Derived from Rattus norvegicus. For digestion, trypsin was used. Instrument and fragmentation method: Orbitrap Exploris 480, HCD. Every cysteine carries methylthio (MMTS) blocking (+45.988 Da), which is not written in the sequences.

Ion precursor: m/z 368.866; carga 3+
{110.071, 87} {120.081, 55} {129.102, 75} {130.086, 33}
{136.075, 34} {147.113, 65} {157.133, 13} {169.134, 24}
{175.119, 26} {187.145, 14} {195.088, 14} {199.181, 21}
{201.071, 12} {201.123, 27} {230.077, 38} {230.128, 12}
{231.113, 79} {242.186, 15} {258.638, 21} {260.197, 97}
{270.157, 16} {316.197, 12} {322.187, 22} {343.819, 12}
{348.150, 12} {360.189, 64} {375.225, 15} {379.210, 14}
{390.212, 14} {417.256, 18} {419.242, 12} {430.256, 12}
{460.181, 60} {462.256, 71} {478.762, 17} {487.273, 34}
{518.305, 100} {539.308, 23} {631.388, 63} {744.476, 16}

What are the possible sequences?
MNDLLTNRK, 0.99

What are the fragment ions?
147.113 = y1, 417.256 = y3, 518.305 = y4, 631.388 = y5, 316.197 = y5++, 744.476 = y6, 430.256 = y7++, 487.273 = y8++, 129.102 = y1-H2O, 130.086 = y1-NH3, 478.762 = y8-NH3++